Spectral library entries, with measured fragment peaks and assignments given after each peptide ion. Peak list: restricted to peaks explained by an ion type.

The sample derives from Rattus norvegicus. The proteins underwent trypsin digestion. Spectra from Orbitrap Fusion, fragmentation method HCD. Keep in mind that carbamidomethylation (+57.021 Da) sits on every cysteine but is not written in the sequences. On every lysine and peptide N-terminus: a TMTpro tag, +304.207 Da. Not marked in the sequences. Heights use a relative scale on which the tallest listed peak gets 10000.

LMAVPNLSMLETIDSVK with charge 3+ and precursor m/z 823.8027
productMz = 184.108 RelativeIntensity = 204 id = internal PN-28
productMz = 212.103 RelativeIntensity = 2283 id = internal PN
productMz = 217.137 RelativeIntensity = 345 id = internal ML-28
productMz = 243.134 RelativeIntensity = 392 id = internal LE
productMz = 245.132 RelativeIntensity = 206 id = internal ML
productMz = 305.214 RelativeIntensity = 663 id = cleaved tag
productMz = 325.187 RelativeIntensity = 1049 id = internal PNL
productMz = 412.219 RelativeIntensity = 775 id = internal PNLS
productMz = 418.298 RelativeIntensity = 834 id = b(1)
productMz = 451.320 RelativeIntensity = 4729 id = y(1)
productMz = 549.339 RelativeIntensity = 925 id = b(2)
productMz = 550.388 RelativeIntensity = 1178 id = y(2)
productMz = 620.376 RelativeIntensity = 3394 id = b(3)
productMz = 637.420 RelativeIntensity = 1670 id = y(3)
productMz = 691.449 RelativeIntensity = 497 id = a(4)
productMz = 719.444 RelativeIntensity = 10000 id = b(4)
productMz = 734.436 RelativeIntensity = 257 id = y(4)-18
productMz = 752.447 RelativeIntensity = 2030 id = y(4)
productMz = 865.530 RelativeIntensity = 528 id = y(5)
productMz = 930.539 RelativeIntensity = 995 id = b(6)
productMz = 966.578 RelativeIntensity = 342 id = y(6)
productMz = 1043.623 RelativeIntensity = 320 id = b(7)
productMz = 1095.620 RelativeIntensity = 247 id = y(7)
productMz = 1112.644 RelativeIntensity = 505 id = b(8)-18
productMz = 1130.656 RelativeIntensity = 269 id = b(8)
How sure: 0.99

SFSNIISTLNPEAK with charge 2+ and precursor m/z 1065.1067
productMz = 120.081 RelativeIntensity = 1262 id = F immonium
productMz = 227.103 RelativeIntensity = 958 id = internal PE
productMz = 305.214 RelativeIntensity = 4158 id = cleaved tag
productMz = 392.246 RelativeIntensity = 3000 id = b(1)
productMz = 451.320 RelativeIntensity = 7617 id = y(1)
productMz = 522.357 RelativeIntensity = 4093 id = y(2)
productMz = 539.314 RelativeIntensity = 2072 id = b(2)
productMz = 598.351 RelativeIntensity = 709 id = a(3)
productMz = 626.347 RelativeIntensity = 2158 id = b(3)
productMz = 712.394 RelativeIntensity = 976 id = a(4)
productMz = 740.389 RelativeIntensity = 6495 id = b(4)
productMz = 748.452 RelativeIntensity = 10000 id = y(4)
productMz = 825.478 RelativeIntensity = 1852 id = a(5)
productMz = 853.473 RelativeIntensity = 6007 id = b(5)
productMz = 862.495 RelativeIntensity = 2299 id = y(5)
productMz = 966.558 RelativeIntensity = 4201 id = b(6)
productMz = 975.579 RelativeIntensity = 864 id = y(6)
productMz = 1035.578 RelativeIntensity = 768 id = b(7)-18
productMz = 1053.590 RelativeIntensity = 1236 id = b(7)
productMz = 1076.628 RelativeIntensity = 778 id = y(7)
productMz = 1136.627 RelativeIntensity = 1972 id = b(8)-18
productMz = 1154.640 RelativeIntensity = 860 id = b(8)
productMz = 1163.660 RelativeIntensity = 1307 id = y(8)
productMz = 1249.710 RelativeIntensity = 795 id = b(9)-18
productMz = 1276.745 RelativeIntensity = 817 id = y(9)
productMz = 1381.763 RelativeIntensity = 1187 id = b(10)
How sure: 0.99

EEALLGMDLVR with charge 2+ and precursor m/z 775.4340
productMz = 158.092 RelativeIntensity = 974 id = y(1)-17
productMz = 175.119 RelativeIntensity = 5978 id = y(1)
productMz = 257.161 RelativeIntensity = 828 id = y(2)-17
productMz = 305.214 RelativeIntensity = 3010 id = cleaved tag
productMz = 387.271 RelativeIntensity = 10000 id = y(3)
productMz = 406.262 RelativeIntensity = 891 id = a(1)
productMz = 417.180 RelativeIntensity = 839 id = internal LGMD
productMz = 434.257 RelativeIntensity = 2026 id = b(1)
productMz = 485.272 RelativeIntensity = 807 id = y(4)-17
productMz = 502.299 RelativeIntensity = 688 id = y(4)
productMz = 563.299 RelativeIntensity = 1783 id = b(2)
productMz = 634.336 RelativeIntensity = 2913 id = b(3)
productMz = 690.360 RelativeIntensity = 1388 id = y(6)
productMz = 747.420 RelativeIntensity = 4547 id = b(4)
productMz = 803.442 RelativeIntensity = 846 id = y(7)
productMz = 860.505 RelativeIntensity = 1699 id = b(5)
productMz = 917.525 RelativeIntensity = 1519 id = b(6)
productMz = 987.565 RelativeIntensity = 2904 id = y(9)
productMz = 1116.607 RelativeIntensity = 2009 id = y(10)
productMz = 1163.592 RelativeIntensity = 2234 id = b(8)
How sure: 0.99

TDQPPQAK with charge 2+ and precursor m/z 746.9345
productMz = 305.215 RelativeIntensity = 1917 id = cleaved tag
productMz = 323.172 RelativeIntensity = 980 id = internal QPP
productMz = 374.238 RelativeIntensity = 688 id = y(4)^2+
productMz = 394.209 RelativeIntensity = 878 id = internal PPQA
productMz = 406.262 RelativeIntensity = 2280 id = b(1)
productMz = 422.764 RelativeIntensity = 1418 id = y(5)^2+
productMz = 451.320 RelativeIntensity = 3054 id = y(1)
productMz = 521.289 RelativeIntensity = 8721 id = b(2)
productMz = 522.357 RelativeIntensity = 3108 id = y(2)
productMz = 621.352 RelativeIntensity = 1788 id = a(3)
productMz = 649.347 RelativeIntensity = 7266 id = b(3)
productMz = 650.416 RelativeIntensity = 1085 id = y(3)
productMz = 844.520 RelativeIntensity = 10000 id = y(5)
productMz = 955.552 RelativeIntensity = 2377 id = y(6)-17
productMz = 971.511 RelativeIntensity = 551 id = b(6)
productMz = 972.576 RelativeIntensity = 822 id = y(6)
productMz = 1042.547 RelativeIntensity = 707 id = b(7)
How sure: 0.99